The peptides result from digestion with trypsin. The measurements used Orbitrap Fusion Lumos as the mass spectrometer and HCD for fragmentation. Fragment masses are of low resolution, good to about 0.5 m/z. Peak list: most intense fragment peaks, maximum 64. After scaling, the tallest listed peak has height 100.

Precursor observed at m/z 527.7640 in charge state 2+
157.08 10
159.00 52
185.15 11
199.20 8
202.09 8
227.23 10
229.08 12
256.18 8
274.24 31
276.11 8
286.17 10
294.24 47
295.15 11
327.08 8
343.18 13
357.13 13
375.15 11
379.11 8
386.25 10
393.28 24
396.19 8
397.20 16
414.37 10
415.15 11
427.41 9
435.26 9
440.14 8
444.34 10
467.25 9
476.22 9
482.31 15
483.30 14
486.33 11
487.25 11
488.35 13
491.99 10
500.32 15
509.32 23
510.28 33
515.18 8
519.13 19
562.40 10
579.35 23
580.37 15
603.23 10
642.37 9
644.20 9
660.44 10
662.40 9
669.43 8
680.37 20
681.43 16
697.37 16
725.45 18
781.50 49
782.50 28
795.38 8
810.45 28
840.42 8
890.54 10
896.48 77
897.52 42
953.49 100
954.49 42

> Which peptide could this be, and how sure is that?
#1 TGDTTWVFK - very strong

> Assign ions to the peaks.
b3-H2O+ 256.18; b3+ 274.24; y2+ 294.24; b4-H2O+ 357.13; b4+ 375.15; y3+ 393.28; b5+ 476.22; y4+ 579.35; b6-H2O+ 644.20; y5-H2O+ or b6+ 662.40; y5+ 680.37; y6+ 781.50; y6+ M+1 782.50; y7+ 896.48; y7+ M+1 897.52; y8+ 953.49; y8+ M+1 954.49

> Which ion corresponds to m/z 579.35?
m/z 579.35 is assigned as y4+, that is, the last 4 residues (WVFK), charge 1+.